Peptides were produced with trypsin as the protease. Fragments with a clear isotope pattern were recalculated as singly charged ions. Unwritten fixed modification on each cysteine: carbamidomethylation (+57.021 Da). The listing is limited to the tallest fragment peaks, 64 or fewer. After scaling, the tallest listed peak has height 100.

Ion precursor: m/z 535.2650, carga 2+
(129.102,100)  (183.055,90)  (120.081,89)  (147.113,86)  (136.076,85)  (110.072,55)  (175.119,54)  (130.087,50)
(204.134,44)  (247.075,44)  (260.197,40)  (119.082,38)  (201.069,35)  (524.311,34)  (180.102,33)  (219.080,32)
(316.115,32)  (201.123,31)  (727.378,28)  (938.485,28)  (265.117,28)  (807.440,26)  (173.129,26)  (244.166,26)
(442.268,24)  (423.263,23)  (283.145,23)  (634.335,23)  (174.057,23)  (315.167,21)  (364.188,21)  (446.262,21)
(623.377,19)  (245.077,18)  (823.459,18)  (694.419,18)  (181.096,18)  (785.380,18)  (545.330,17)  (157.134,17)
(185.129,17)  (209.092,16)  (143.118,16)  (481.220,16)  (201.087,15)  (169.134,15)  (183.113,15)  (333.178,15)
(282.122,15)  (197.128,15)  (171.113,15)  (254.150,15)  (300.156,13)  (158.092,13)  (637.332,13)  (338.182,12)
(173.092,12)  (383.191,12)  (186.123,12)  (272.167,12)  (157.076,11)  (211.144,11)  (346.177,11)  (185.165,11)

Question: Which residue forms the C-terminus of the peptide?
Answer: That is lysine (K).

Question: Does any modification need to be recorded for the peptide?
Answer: Nope.

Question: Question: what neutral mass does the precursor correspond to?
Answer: From (m/z − 1.00728) × 2 we get 1068.515 Da.

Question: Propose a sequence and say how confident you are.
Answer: MDEAVTYLK
Estimated confidence: secure
Next best: -

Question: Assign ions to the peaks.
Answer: 147.113 is y1; 260.197 is y2; 423.263 is y3; 524.311 is y4; 623.377 is y5; 694.419 is y6; 823.459 is y7; 938.485 is y8; 247.075 is b2; 129.102 is y1-H2O; 130.087 is y1-NH3; 219.080 is a2; 300.156 is int EAV; 316.115 is int DEA; 346.177 is int VTY-H2O; 364.188 is int VTY; 136.076 is Y immonium

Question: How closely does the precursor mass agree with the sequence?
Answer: Computed m/z 535.2654, giving -0.7 ppm error.